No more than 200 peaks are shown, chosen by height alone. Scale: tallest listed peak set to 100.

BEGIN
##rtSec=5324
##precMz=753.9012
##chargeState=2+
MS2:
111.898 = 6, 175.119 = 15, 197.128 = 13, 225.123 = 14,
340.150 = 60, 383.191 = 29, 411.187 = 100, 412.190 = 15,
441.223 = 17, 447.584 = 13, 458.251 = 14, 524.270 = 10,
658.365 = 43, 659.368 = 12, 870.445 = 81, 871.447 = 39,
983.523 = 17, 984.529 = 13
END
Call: [-17.0265]-QLDALLPDSLPWR
Estimated probability: 99%
PTMs: cyclisation to pyroglutamate on the N-terminus
Molecular formula: C70H107N17O20
Calculated monoisotopic mass: 1505.7878 Da
Mass error: +0.0 ppm
Matched intensity: 96%
Bonds covered: 8 of 12
Protein: Aminotransferase (Synpcc7942_2258, Q31KY1)
Residues: 326-338
Protein's organism: Synechococcus elongatus
Order taken from the database: Q1-L2, P7-D8, S9-L10, P11-W12
Fragment ions:
b4 411.187
y7 870.445
b3 340.150
y5 658.365
y7 iso1 871.447
a4 383.191
y8 983.523
y3-NH3 441.223
b4 iso1 412.190
y1 175.119
b2 225.123
y3 458.251
y8 iso1 984.529
a2 197.128
y5 iso1 659.368
b5 524.270

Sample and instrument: Sampled organism(s): Synechococcus elongatus PCC 7942 = FACHB-805. Conditions of this sample: strain: PCC 7942; material: isolated thylakoid membranes; genotype: wild type; medium: BG11; treatment: growth light (40 µmol photons m-2 s-1); time: 14 days. Proteolytic enzyme: trypsin. Mass spectrometer used: Q Exactive.